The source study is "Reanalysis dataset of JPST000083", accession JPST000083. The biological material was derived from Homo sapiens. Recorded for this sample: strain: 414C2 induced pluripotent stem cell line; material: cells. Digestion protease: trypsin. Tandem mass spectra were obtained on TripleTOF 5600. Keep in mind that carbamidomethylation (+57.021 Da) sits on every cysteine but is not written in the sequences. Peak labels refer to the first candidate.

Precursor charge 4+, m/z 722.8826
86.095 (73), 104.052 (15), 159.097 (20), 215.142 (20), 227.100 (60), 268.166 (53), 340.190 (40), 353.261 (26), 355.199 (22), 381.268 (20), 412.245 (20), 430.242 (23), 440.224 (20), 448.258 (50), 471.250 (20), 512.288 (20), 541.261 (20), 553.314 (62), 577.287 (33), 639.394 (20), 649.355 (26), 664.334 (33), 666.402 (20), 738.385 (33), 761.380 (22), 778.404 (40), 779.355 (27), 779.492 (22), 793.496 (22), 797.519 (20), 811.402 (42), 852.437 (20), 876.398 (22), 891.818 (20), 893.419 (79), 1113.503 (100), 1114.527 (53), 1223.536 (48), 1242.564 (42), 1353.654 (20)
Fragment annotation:
mz,ion
448.26,y4
664.33,y6
893.42,y8
1113.50,y10
811.40,y15^2
430.24,y4-H2O
1223.54,y11-H2O
440.22,b4-H2O
553.31,b5-H2O
666.40,b6-H2O
340.19,internal-LPE
86.10,imm(L/I)
104.05,imm(M)
Sequence: ETLNLLLPEIMPGLIQGYDNSESSVR
Confidence in the match: about even
Measured neutral mass: 2887.501 Da